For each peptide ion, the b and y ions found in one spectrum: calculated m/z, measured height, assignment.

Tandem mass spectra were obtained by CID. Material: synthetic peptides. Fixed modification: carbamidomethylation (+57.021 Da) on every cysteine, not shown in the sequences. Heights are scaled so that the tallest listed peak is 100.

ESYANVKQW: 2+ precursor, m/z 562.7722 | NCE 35
205.097 ... 29% [y_1]
217.082 ... 2% [b_2]
333.156 ... 15% [y_2]
373.203 ... 1% [y_6^2]
380.145 ... 4% [b_3]
396.698 ... 2% [b_7^2]
451.182 ... 6% [b_4]
454.735 ... 12% [y_7^2]
461.251 ... 100% [y_3]
498.251 ... 4% [y_8^2]
664.294 ... 8% [b_6]
674.362 ... 30% [y_5]
745.399 ... 15% [y_6]
792.389 ... 5% [b_7]
908.462 ... 10% [y_7]
920.447 ... 22% [b_8]
995.495 ... 2% [y_8]

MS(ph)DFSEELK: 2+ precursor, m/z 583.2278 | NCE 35
259.645 ... 4% [y_4^2]
260.197 ... 62% [y_2]
299.046 ... 25% [b_2]
303.161 ... 5% [y_5^2]
376.695 ... 1% [y_6^2]
389.239 ... 37% [y_3]
414.073 ... 16% [b_3]
434.208 ... 10% [y_7^2]
517.708 ... 13% [y_8^2]
518.282 ... 46% [y_4]
561.141 ... 100% [b_4]
605.314 ... 63% [y_5]
648.174 ... 8% [b_5]
752.383 ... 49% [y_6]
777.216 ... 14% [b_6]
867.409 ... 62% [y_7]
906.259 ... 16% [b_7]
1019.343 ... 11% [b_8]
1034.408 ... 39% [y_8]

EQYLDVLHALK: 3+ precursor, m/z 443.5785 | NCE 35
291.192 ... 2% [y_5^2]
340.726 ... 23% [y_6^2]
398.240 ... 79% [y_7^2]
454.782 ... 39% [y_8^2]
468.293 ... 1% [y_4]
536.313 ... 100% [y_9^2]
581.377 ... 2% [y_5]
591.811 ... 1% [b_10^2]
795.472 ... 1% [y_7]

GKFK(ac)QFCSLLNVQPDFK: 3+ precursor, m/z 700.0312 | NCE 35
294.181 ... 11% [y_2]
317.663 ... 3% [y_5^2]
367.198 ... 1% [y_6^2]
409.208 ... 3% [y_3]
424.219 ... 4% [y_7^2]
469.731 ... 2% [b_7^2]
480.761 ... 5% [y_8^2]
503.298 ... 4% [b_4]
506.261 ... 89% [y_4]
513.247 ... 2% [b_8^2]
537.303 ... 5% [y_9^2]
569.789 ... 14% [b_9^2]
580.819 ... 9% [y_10^2]
626.331 ... 41% [b_10^2]
631.356 ... 6% [b_5]
634.320 ... 55% [y_5]
660.834 ... 4% [y_11^2]
683.353 ... 35% [b_11^2]
733.388 ... 92% [y_6]
734.369 ... 22% [y_12^2]
778.425 ... 3% [b_6]
796.916 ... 100% [b_13^2]
798.398 ... 19% [y_13^2]
845.443 ... 4% [b_14^2]
847.431 ... 56% [y_7]
902.956 ... 15% [b_15^2]
938.455 ... 2% [b_7]
956.985 ... 1% [y_15^2]
960.515 ... 25% [y_8]
976.490 ... 24% [b_16^2]
1025.487 ... 3% [b_8]
1073.599 ... 3% [y_9]
1138.571 ... 7% [b_9]
1160.631 ... 3% [y_10]
1251.655 ... 4% [b_10]
1464.767 ... 1% [b_12]

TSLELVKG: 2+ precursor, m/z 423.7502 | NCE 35
189.087 ... 34% [b_2]
204.134 ... 30% [y_2]
302.171 ... 5% [b_3]
303.203 ... 16% [y_3]
329.710 ... 19% [y_6^2]
373.226 ... 2% [y_7^2]
386.234 ... 28% [b_7^2]
416.287 ... 21% [y_4]
431.214 ... 4% [b_4]
544.298 ... 15% [b_5]
545.329 ... 45% [y_5]
643.366 ... 53% [b_6]
658.413 ... 100% [y_6]
745.445 ... 8% [y_7]

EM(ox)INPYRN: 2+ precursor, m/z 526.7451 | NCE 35
277.085 ... 4% [b_2]
289.162 ... 12% [y_2]
388.706 ... 2% [y_6^2]
390.169 ... 5% [b_3]
452.225 ... 6% [y_3]
460.718 ... 11% [b_7^2]
462.224 ... 2% [y_7^2]
504.212 ... 12% [b_4]
549.278 ... 100% [y_4]
663.321 ... 23% [y_5]
764.328 ... 2% [b_6]
776.405 ... 12% [y_6]
920.429 ... 2% [b_7]

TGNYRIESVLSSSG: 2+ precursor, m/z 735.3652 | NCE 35
250.103 ... 5% [y_3]
337.135 ... 12% [y_4]
450.219 ... 34% [y_5]
510.759 ... 6% [b_9^2]
517.777 ... 2% [y_10^2]
549.288 ... 7% [y_6]
567.301 ... 17% [b_10^2]
592.284 ... 9% [b_5]
610.817 ... 24% [b_11^2]
636.320 ... 44% [y_7]
654.333 ... 21% [b_12^2]
656.331 ... 2% [y_12^2]
684.841 ... 1% [y_13^2]
697.849 ... 35% [b_13^2]
705.368 ... 11% [b_6]
765.362 ... 5% [y_8]
834.410 ... 30% [b_7]
878.447 ... 4% [y_9]
921.442 ... 11% [b_8]
1020.511 ... 100% [b_9]
1034.548 ... 2% [y_10]
1133.595 ... 82% [b_10]
1197.611 ... 1% [y_11]
1220.627 ... 22% [b_11]
1307.659 ... 3% [b_12]

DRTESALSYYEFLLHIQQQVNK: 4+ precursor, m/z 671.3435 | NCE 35
373.183 ... 1% [b_3]
387.193 ... 5% [b_7^2]
429.246 ... 2% [y_7^2]
430.709 ... 6% [b_8^2]
456.598 ... 7% [y_11^3]
488.283 ... 1% [y_4]
497.775 ... 11% [y_8^2]
502.226 ... 2% [b_4]
512.241 ... 6% [b_9^2]
554.317 ... 47% [y_9^2]
589.258 ... 9% [b_5]
593.772 ... 11% [b_10^2]
609.297 ... 23% [b_15^3]
610.859 ... 5% [y_10^2]
616.341 ... 4% [y_5]
637.332 ... 14% [y_15^3]
658.294 ... 8% [b_11^2]
660.295 ... 8% [b_6]
684.393 ... 18% [y_11^2]
689.678 ... 2% [b_17^3]
698.705 ... 11% [y_17^3]
727.716 ... 4% [y_18^3]
731.828 ... 12% [b_12^2]
732.364 ... 5% [b_18^3]
744.400 ... 2% [y_6]
748.915 ... 60% [y_12^2]
770.730 ... 3% [y_19^3]
773.379 ... 12% [b_7]
788.370 ... 20% [b_13^2]
808.073 ... 5% [b_20^3]
830.446 ... 100% [y_13^2]
844.912 ... 14% [b_14^2]
846.087 ... 9% [b_21^3]
857.484 ... 2% [y_7]
860.411 ... 9% [b_8]
911.978 ... 28% [y_14^2]
913.441 ... 14% [b_15^2]
955.494 ... 30% [y_15^2]
1023.474 ... 9% [b_9]
1034.013 ... 2% [b_17^2]
1047.555 ... 2% [y_17^2]

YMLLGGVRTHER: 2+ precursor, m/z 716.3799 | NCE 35
295.111 ... 49% [b_2]
304.162 ... 5% [y_2]
399.222 ... 2% [y_6^2]
408.195 ... 35% [b_3]
427.733 ... 5% [y_7^2]
441.220 ... 13% [y_3]
445.749 ... 4% [b_8^2]
456.244 ... 16% [y_8^2]
512.786 ... 5% [y_9^2]
521.279 ... 5% [b_4]
542.268 ... 31% [y_4]
569.328 ... 18% [y_10^2]
578.301 ... 4% [b_5]
629.324 ... 9% [b_11^2]
635.322 ... 11% [b_6]
698.369 ... 78% [y_5]
734.391 ... 13% [b_7]
854.459 ... 5% [y_7]
890.492 ... 24% [b_8]
911.481 ... 9% [y_8]
991.539 ... 11% [b_9]
1024.565 ... 5% [y_9]
1128.598 ... 25% [b_10]
1137.649 ... 2% [y_10]
1257.641 ... 100% [b_11]

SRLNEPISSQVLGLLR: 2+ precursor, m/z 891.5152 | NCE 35
288.203 ... 2% [y_2]
357.224 ... 2% [b_3]
401.287 ... 2% [y_3]
443.279 ... 2% [y_8^2]
458.309 ... 5% [y_4]
471.267 ... 7% [b_4]
556.788 ... 3% [b_10^2]
571.393 ... 6% [y_5]
591.864 ... 2% [y_11^2]
600.310 ... 42% [b_5]
606.323 ... 4% [b_11^2]
656.385 ... 1% [y_12^2]
662.865 ... 2% [b_12^2]
670.461 ... 6% [y_6]
691.375 ... 5% [b_13^2]
697.363 ... 2% [b_6]
747.917 ... 3% [b_14^2]
769.949 ... 3% [y_14^2]
798.520 ... 9% [y_7]
804.459 ... 4% [b_15^2]
810.447 ... 10% [b_7]
847.999 ... 9% [y_15^2]
885.552 ... 6% [y_8]
897.479 ... 2% [b_8]
972.584 ... 17% [y_9]
984.511 ... 4% [b_9]
1085.668 ... 5% [y_10]
1112.569 ... 7% [b_10]
1182.720 ... 100% [y_11]
1211.638 ... 7% [b_11]
1311.763 ... 13% [y_12]
1324.722 ... 8% [b_12]
1381.743 ... 5% [b_13]
1425.806 ... 6% [y_13]
1494.828 ... 6% [b_14]
1538.890 ... 12% [y_14]
1607.911 ... 14% [b_15]

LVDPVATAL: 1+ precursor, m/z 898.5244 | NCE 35
425.239 ... 1% [b_4]
524.308 ... 11% [b_5]
571.345 ... 27% [y_6]
595.345 ... 25% [b_6]
686.372 ... 15% [y_7]
696.393 ... 48% [b_7]
767.430 ... 100% [b_8]
785.440 ... 4% [y_8]

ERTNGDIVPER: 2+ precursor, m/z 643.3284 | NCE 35
286.151 ... 5% [b_2]
304.162 ... 2% [y_2]
401.214 ... 25% [y_3]
491.751 ... 5% [b_9^2]
500.283 ... 8% [y_4]
501.242 ... 3% [b_4]
556.273 ... 3% [b_10^2]
558.263 ... 5% [b_5]
578.807 ... 68% [y_10^2]
613.367 ... 100% [y_5]
673.290 ... 76% [b_6]
728.394 ... 3% [y_6]
785.415 ... 7% [y_7]
786.374 ... 7% [b_7]
885.442 ... 27% [b_8]
899.458 ... 5% [y_8]
982.495 ... 5% [b_9]
1000.506 ... 14% [y_9]
1111.538 ... 27% [b_10]
1156.607 ... 3% [y_10]

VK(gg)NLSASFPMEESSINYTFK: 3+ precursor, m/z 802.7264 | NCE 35
294.181 ... 5% [y_2]
342.214 ... 2% [b_2]
395.229 ... 11% [y_3]
456.257 ... 2% [b_3]
480.245 ... 1% [y_8^2]
481.259 ... 2% [b_8^2]
529.785 ... 2% [b_9^2]
544.767 ... 1% [y_9^2]
558.292 ... 14% [y_4]
569.341 ... 4% [b_4]
595.305 ... 4% [b_10^2]
656.373 ... 6% [b_5]
659.827 ... 7% [b_11^2]
672.335 ... 25% [y_5]
674.808 ... 4% [y_11^2]
723.334 ... 100% [y_12^2]
724.348 ... 25% [b_12^2]
727.410 ... 10% [b_6]
767.864 ... 14% [b_13^2]
785.419 ... 27% [y_6]
796.869 ... 4% [y_13^2]
811.380 ... 1% [b_14^2]
814.442 ... 8% [b_7]
840.385 ... 4% [y_14^2]
867.922 ... 8% [b_15^2]
872.451 ... 23% [y_7]
875.903 ... 2% [y_15^2]
919.419 ... 6% [y_16^2]
924.943 ... 13% [b_16^2]
959.483 ... 21% [y_8]
961.510 ... 47% [b_8]
975.961 ... 2% [y_17^2]
1006.475 ... 18% [b_17^2]
1032.983 ... 1% [y_18^2]
1056.999 ... 8% [b_18^2]
1058.563 ... 5% [b_9]
1088.526 ... 14% [y_9]
1130.533 ... 6% [b_19^2]
1154.052 ... 1% [y_19^2]
1189.603 ... 3% [b_10]
1217.568 ... 6% [y_10]
1318.646 ... 2% [b_11]
1348.609 ... 3% [y_11]
1445.662 ... 9% [y_12]
1447.689 ... 2% [b_12]